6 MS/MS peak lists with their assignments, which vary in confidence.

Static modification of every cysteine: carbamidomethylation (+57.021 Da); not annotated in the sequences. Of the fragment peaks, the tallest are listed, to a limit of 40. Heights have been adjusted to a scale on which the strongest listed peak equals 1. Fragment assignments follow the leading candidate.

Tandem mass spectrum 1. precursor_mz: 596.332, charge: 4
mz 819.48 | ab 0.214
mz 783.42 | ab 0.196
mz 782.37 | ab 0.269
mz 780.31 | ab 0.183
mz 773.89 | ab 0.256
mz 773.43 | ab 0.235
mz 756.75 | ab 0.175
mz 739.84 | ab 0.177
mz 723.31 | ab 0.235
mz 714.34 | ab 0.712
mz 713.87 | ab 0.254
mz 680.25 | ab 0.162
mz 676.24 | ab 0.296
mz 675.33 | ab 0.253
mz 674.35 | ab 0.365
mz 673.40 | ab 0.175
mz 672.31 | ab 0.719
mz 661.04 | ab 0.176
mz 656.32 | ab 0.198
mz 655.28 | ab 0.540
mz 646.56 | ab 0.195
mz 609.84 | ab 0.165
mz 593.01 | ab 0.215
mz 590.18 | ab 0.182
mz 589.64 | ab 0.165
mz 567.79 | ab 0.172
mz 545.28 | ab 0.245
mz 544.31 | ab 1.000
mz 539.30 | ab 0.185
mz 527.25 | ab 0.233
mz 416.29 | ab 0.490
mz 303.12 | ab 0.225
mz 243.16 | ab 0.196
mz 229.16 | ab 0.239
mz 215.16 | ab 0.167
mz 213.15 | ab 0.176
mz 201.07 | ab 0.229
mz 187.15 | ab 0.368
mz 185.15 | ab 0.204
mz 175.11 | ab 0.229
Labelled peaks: {"y1 +R": 175.11, "y2 +Q": 303.12, "y3 +L": 416.29, "y4 +Q": 544.31, "y5 +Q": 672.31, "y6 +F": 819.48, "b2 +EV": 229.16, "b11^2+": 609.84, "b12^2+ +E": 674.35, "b14^2+ +ES": 782.37, "y4-NH3": 527.25, "b14-H2O^2+": 773.43, "a2": 201.07, "y4 M+1": 545.28, "y5 M+1": 673.40}
Best candidate: EVLKKVPDPVLEESFQQLQR (prob. 0.90)
Mods: none
Bond coverage: 9 of 19

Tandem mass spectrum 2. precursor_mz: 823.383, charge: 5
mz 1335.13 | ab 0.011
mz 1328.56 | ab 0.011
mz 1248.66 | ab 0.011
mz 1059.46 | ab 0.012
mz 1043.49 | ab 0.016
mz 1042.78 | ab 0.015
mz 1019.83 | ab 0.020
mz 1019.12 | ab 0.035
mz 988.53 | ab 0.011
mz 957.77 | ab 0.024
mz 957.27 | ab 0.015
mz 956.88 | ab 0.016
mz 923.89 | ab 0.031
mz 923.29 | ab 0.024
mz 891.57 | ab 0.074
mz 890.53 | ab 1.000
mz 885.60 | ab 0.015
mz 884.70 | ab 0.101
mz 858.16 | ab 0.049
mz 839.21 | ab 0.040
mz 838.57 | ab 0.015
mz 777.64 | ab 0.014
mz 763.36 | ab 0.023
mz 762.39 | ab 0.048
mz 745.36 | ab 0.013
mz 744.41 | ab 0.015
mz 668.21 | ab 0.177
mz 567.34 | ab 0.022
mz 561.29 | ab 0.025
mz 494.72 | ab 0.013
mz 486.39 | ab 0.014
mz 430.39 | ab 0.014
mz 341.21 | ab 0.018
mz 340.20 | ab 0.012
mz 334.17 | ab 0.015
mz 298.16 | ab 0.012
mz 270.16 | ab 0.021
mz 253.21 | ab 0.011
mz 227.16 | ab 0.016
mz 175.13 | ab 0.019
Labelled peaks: {"y23^3+": 839.21, "y24^3+ +G": 858.16, "y25^3+ +P": 890.53, "y26^3+ +V": 923.29, "y29^3+ +GET": 1019.12, "b4": 561.29, "b6 +SN": 762.39, "b6 M+1": 763.36}
Best candidate: WM(ox)QVSNPEAGETVPGGQAQTGASTESGRQEWSSTHPRR (prob. 0.90)
Mods: oxidation on M2
Bond coverage: 7 of 37

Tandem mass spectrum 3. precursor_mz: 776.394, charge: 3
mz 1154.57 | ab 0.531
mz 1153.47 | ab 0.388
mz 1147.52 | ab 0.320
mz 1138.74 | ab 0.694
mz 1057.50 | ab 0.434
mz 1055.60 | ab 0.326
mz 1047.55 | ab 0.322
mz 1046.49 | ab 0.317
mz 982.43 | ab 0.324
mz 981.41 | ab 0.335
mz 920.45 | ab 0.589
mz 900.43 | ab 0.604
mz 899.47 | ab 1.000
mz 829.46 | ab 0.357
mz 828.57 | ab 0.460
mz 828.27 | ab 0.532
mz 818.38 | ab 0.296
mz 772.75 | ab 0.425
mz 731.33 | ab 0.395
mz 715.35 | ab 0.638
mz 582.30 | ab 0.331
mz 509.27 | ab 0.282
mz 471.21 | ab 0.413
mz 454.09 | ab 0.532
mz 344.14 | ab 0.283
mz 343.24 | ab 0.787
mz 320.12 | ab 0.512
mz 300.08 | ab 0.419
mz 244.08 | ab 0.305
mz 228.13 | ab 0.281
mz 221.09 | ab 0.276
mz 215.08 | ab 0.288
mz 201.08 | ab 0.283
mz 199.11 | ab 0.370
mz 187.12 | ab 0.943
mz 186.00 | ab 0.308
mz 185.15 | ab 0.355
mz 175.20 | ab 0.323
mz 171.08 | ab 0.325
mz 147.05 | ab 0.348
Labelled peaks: {"y1 +K": 147.05, "y3 +PV": 343.24, "y4 +Q": 471.21, "y6 +ED": 715.35, "y7 +L": 828.57, "y8 +A": 899.47, "y9 +F": 1046.49, "y10 +T": 1147.52, "y18^2+": 1057.50, "b2 +TL": 215.08, "b5^2+ +NNR": 300.08, "b8 +YTG": 920.45, "b9^2+ +P": 509.27, "y2-H2O": 228.13, "a2": 187.12, "y8 M+1": 900.43}
Best candidate: TLNNRYTGPYTFALEDQPVK (prob. 0.99)
Mods: none
Bond coverage: 12 of 19

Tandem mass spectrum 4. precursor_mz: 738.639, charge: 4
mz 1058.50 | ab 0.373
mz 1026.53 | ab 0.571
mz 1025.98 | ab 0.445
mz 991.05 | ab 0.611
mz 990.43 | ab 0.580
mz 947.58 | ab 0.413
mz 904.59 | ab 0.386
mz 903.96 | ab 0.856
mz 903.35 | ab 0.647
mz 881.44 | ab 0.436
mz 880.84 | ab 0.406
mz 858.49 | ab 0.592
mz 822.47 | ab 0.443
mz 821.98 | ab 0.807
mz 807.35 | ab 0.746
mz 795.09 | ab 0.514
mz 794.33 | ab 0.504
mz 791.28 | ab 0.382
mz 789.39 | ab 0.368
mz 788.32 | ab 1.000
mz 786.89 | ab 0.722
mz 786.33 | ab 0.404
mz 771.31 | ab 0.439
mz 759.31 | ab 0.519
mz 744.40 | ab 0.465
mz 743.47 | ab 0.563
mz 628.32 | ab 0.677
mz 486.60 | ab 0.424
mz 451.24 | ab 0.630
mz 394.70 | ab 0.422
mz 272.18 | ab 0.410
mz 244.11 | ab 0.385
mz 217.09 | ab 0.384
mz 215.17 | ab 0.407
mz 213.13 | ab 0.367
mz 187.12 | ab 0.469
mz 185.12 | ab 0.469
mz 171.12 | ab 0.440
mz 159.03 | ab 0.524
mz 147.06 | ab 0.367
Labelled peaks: {"y2 +PR": 272.18, "y6": 743.47, "y13^2+": 786.89, "y14^2+ +A": 821.98, "y15^2+ +Y": 903.96, "y17^2+ +SS": 990.43, "y18^2+ +A": 1026.53, "b4^2+": 213.13, "b7 +VYT": 788.32, "b7^2+": 394.70, "b8^2+ +L": 451.24, "imm. W": 159.03, "b7 M+1": 789.39}
Best candidate: NRPGVYTLASSYASWIQSKVTELQPR (prob. 0.90)
Mods: none
Bond coverage: 9 of 25

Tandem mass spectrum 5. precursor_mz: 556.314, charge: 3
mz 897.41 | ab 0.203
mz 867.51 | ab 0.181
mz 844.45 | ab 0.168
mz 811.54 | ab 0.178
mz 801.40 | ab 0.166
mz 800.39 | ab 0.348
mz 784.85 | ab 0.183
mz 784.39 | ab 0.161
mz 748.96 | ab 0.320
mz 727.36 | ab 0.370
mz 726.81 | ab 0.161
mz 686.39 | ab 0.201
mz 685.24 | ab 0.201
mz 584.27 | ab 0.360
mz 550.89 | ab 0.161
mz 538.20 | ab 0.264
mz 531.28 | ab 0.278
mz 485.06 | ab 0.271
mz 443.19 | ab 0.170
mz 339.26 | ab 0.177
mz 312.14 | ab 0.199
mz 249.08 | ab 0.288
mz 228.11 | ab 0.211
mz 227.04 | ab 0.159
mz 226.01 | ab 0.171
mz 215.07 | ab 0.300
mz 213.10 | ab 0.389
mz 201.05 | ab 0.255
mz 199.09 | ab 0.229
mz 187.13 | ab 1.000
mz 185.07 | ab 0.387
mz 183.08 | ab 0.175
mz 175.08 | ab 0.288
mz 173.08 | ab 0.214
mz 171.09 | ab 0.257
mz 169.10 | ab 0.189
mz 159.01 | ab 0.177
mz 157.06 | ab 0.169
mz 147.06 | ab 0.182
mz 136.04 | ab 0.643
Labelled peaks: {"y1 +R": 175.08, "y2 +H": 312.14, "y3^2+ +I": 213.10, "y11^2+": 748.96, "b2 +GL": 171.09, "y1-H2O or y2^2+": 157.06, "y5 or y10^2+": 685.24, "imm. Y": 136.04}
Best candidate: GLQYLHRNFIIHR (prob. 0.70) / ARVALTGLTVAEYFR (prob. 0.15)
The fragments do not clearly separate these candidates.

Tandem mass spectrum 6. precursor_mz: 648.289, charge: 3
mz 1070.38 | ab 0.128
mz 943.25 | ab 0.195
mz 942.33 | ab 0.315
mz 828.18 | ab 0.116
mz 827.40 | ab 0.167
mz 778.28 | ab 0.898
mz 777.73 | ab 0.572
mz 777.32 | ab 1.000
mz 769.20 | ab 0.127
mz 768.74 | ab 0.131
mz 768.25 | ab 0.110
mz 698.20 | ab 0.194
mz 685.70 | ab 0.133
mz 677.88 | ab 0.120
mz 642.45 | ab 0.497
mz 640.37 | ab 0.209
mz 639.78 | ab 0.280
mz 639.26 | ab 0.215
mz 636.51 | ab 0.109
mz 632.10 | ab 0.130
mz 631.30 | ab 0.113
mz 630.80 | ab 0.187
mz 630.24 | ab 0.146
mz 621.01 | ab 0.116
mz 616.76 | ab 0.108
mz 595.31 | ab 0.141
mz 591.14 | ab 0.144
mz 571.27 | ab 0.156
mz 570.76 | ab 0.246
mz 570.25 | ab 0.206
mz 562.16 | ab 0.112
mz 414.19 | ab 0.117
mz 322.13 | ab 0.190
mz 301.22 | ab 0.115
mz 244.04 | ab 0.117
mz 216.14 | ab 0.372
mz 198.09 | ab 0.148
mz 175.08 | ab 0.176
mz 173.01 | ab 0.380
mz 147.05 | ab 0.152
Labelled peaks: {"y2 +FR": 322.13, "y5 +CSE": 698.20, "y6 +E": 827.40, "y6^2+": 414.19, "y7 +D": 942.33, "y8 +K": 1070.38, "y11^2+ +NNA": 685.70, "y13^2+ +PS": 777.32, "a2": 147.05, "y1 or b2": 175.08, "b3-H2O or b5^2+": 244.04, "precursor-H2O^3+": 642.45, "y7 M+1": 943.25}
Best candidate: SSSKPSNNAKDECSEFR (prob. 0.99)
Mods: only the fixed ones
Bond coverage: 7 of 16

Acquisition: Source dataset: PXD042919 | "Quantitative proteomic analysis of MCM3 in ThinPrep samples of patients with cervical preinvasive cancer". Sample species: Homo sapiens. Peptides were produced with trypsin as the protease. The fragment scans are low resolution (about ±0.5 m/z).